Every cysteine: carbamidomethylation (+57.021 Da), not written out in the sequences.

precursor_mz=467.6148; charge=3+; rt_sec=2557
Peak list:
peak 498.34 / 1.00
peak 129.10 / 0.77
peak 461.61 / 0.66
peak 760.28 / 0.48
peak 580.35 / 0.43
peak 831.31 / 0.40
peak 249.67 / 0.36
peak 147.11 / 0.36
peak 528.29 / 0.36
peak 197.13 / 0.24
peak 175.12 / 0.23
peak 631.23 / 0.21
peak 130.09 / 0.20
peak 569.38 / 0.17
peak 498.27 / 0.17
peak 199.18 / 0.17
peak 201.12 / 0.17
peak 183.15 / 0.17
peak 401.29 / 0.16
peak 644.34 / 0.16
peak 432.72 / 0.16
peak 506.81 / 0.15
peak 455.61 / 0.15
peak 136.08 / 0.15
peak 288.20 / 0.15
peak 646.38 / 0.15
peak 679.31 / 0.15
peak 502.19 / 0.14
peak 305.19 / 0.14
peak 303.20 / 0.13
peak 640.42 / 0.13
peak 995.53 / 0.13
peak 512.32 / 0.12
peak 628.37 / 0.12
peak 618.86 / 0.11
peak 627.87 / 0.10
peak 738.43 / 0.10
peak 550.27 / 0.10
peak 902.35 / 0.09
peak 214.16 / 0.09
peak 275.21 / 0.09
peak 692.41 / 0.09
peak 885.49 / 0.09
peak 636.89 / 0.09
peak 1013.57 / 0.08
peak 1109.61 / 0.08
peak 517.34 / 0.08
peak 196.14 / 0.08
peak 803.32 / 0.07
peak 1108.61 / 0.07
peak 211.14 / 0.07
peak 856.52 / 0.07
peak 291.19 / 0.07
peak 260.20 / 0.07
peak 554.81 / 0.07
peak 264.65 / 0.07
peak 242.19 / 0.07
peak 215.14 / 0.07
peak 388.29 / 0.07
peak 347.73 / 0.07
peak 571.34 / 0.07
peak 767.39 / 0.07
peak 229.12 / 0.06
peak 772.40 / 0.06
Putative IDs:
1) QLFRPIEELKK (prob. 0.99)
Mods: none; Elemental formula: C65H109N17O17; Calculated mass: 1399.8187 Da; Matched intensity: 41%; Residues whose order the peaks leave open: P5-I6
Fragment annotation:
129.10,y1-H2O+
130.09,y1-NH3+
147.11,y1+
214.16,a2+
264.65,b4-NH3++
275.21,y2+
388.29,y3+
461.61,p-H2O+++
498.27,b8-H2O++
506.81,y8++
517.34,y4+
528.29,b4-NH3+
554.81,b9-H2O++
571.34,y9-H2O++
580.35,y9++
618.86,b10-H2O++
627.87,b10++
628.37,y5-H2O+
636.89,y10++
646.38,y5+
738.43,b6-NH3+
856.52,y7+
995.53,b8-H2O+
1108.61,b9-H2O+
1109.61,b9-NH3+

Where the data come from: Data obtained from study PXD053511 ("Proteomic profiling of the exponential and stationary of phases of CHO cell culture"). The sample derives from Cricetulus griseus. The sample: strain: CHO-K1GS (non-antibody producing); material: cell pellet; medium: CD FortiCHO with 4 mM L-glutamine; treatment: cycloheximide before harvest; dose: 100 µg/ml for 5 min; time: 96 h (exponential phase). Proteolysis was carried out with trypsin. Fragmentation: HCD; instrument: Orbitrap Eclipse.